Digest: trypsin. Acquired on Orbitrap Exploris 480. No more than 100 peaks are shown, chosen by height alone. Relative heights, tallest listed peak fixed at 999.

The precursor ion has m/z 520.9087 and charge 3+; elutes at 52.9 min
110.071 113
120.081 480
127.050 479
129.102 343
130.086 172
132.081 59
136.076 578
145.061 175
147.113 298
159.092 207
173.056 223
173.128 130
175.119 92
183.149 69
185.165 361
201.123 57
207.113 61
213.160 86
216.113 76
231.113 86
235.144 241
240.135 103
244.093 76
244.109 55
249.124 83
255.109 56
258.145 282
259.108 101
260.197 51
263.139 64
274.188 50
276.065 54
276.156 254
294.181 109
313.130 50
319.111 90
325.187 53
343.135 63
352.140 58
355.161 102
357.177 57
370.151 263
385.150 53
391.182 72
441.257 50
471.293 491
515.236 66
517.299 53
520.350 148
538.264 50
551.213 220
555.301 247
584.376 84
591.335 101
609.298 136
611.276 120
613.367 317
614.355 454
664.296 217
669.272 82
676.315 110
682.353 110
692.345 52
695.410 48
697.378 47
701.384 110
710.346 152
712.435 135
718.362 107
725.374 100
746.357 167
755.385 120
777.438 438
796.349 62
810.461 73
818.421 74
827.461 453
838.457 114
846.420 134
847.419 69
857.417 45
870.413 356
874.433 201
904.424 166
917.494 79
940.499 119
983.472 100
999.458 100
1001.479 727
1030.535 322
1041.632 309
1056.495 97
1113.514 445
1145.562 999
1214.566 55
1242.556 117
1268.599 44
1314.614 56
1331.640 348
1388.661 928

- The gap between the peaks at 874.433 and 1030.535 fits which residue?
  Observed 156.102, residue mass 156.101, matched to arginine (R).

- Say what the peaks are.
    147.113 y_1 +K
  276.156 y_2 +E
  391.182 y_3 +D
  551.213 y_4 +C(+57.02)
  664.296 y_5 +L
  874.433 y_7 +PI
  1030.535 y_8 +R
  1145.562 y_9 +D
  1331.640 y_10 +W
  1388.661 y_11 +G
  173.056 b_2 +GD
  129.102 y_1-H2O
  130.086 y_1-NH3
  258.145 y_2-H2O
  1314.614 y_10-NH3
  669.272 b_6-H2O
  145.061 a_2
  515.236 precursor-NH3 3+
  159.092 immonium W

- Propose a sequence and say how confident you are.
  GDGWDRPILC(+57.02)DEK
Match probability: 0.99
Probably mixed in: RVGGANYQVPIEVR (3+, m/z 519.95): y_1 175.119, y_2 274.188, b_5 441.257, b_6 555.301, y_5 613.367, y_6 712.435, b_7 718.362, b_8 846.420